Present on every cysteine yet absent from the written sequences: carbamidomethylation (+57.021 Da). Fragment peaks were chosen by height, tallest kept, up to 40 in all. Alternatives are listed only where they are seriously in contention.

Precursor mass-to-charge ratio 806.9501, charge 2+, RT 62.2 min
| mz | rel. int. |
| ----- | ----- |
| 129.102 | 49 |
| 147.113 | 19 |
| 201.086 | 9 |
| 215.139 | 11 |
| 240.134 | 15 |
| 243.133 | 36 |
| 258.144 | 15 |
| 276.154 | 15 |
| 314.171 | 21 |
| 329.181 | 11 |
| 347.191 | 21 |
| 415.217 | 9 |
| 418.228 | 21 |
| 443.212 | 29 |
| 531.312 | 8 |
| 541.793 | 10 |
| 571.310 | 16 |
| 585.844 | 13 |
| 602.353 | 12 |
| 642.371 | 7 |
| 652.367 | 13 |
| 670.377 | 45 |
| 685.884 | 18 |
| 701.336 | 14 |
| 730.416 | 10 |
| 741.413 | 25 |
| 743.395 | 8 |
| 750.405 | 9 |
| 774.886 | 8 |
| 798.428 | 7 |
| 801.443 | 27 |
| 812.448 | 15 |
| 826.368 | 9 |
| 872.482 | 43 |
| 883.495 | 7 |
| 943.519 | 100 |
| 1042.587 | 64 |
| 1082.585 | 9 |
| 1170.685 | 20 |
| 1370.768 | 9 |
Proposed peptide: IEAEKVAAAQALAAEK
Est. probability: 99%
Mods: none; Elemental formula: C70H121N19O24
Marked peaks:
129.10  y1-H2O
147.11  y1
201.09  internal EA
215.14  a2
243.13  b2
258.14  y2-H2O
276.15  y2
314.17  b3
329.18  y3-H2O
347.19  y3
415.22  a4
418.23  y4
443.21  b4
531.31  y5
541.79  b11++
571.31  b5
585.84  y12++
602.35  y6
652.37  b6-H2O
670.38  b6
685.88  y14++
730.42  y7
741.41  b7
750.41  y15++
798.43  p-NH3++
801.44  y8
812.45  b8
872.48  y9
883.50  b9
943.52  y10
1042.59  y11
1082.59  b11
1170.69  y12
1370.77  y14

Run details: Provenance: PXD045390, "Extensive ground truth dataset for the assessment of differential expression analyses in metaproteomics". Cleaved with trypsin. Fragmentation was carried out by HCD, with Orbitrap Exploris 480 as the instrument.